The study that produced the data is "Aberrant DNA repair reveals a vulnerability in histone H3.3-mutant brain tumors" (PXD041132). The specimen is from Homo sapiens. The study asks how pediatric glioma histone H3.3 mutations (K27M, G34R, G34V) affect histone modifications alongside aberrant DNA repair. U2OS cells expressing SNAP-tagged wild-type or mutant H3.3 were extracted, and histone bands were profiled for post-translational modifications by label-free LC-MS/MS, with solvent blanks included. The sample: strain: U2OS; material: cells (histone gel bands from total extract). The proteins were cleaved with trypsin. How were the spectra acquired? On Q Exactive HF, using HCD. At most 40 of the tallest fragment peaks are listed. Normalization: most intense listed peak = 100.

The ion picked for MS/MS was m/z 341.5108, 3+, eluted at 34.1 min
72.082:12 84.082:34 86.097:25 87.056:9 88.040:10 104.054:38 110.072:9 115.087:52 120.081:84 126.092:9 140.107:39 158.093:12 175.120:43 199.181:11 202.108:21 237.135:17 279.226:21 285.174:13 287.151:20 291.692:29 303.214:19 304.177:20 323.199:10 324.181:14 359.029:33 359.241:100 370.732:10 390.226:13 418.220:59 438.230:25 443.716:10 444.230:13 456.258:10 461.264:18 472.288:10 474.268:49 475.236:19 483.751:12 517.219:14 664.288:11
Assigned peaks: 87.056 imm N, 88.040 imm D, 104.054 imm M, 120.081 imm F, 158.093 y1-NH3, 175.120 y1, 287.151 b2-NH3, 304.177 b2, 359.241 y2, 390.226 a3, 418.220 b3, 438.230 y6++, 456.258 y3-H2O, 474.268 y3, 517.219 RNMD internal, 664.288 b5
Candidate peptides: {"FRNMDK(prop)R": "90%"}
Mods: propionylation on K6
Elemental formula: C43H71N15O12S
Share of listed intensity explained: 53%
Bonds covered: 6 of 6
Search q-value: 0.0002
From protein: Actin-related protein 2/3 complex subunit 1A (ARPC1A, Q92747)
Taxon: Homo sapiens
Observed mass: 1021.511 Da
Residues whose order the peaks leave open: none